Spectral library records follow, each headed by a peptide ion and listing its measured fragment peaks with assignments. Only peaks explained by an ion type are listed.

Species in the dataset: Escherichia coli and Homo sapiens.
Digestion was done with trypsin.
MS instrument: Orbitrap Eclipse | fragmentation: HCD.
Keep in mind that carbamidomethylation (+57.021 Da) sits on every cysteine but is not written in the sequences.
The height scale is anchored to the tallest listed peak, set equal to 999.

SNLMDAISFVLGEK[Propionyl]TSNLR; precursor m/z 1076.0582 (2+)
(120.0809 216) = imm(F)
(175.1192 248) = y1
(185.1287 84) = internal-AI
(201.1229 83) = internal-IS
(202.0825 355) = b2
(228.1340 88) = internal-NL
(300.1579 99) = internal-DAI
(315.1667 387) = b3
(489.2778 93) = y4
(543.2227 111) = b5-H2O
(590.3268 147) = y5
(632.2707 124) = b6
(745.3529 93) = b7
(774.4477 159) = y6
(903.4889 191) = y7
(960.5125 815) = y8
(1073.5940 577) = y9
(1172.6643 520) = y10
(1319.7316 415) = y11
(1406.7639 999) = y12
(1519.8464 268) = y13
(1590.8846 111) = y14
(1591.8972 181) = y14 isotope
ID confidence: 0.90

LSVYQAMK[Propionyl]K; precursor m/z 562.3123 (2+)
(84.0807 136) = imm(K-NH3)
(86.0963 999) = imm(L/I)
(129.1022 206) = y1-H2O
(130.0862 79) = y1-NH3
(136.0756 216) = imm(Y)
(147.1127 201) = y1
(173.1284 196) = a2
(183.1128 68) = b2-H2O
(201.1233 247) = b2
(282.1813 270) = b3-H2O
(331.2341 253) = y2
(387.2063 98) = internal-AMK[Propionyl]
(462.2748 178) = y3
(533.3118 352) = y4
(644.3442 179) = b6-H2O
(661.3701 251) = y5
(824.4321 590) = y6
(923.5006 244) = y7
(1010.5319 247) = y8
ID confidence: 0.90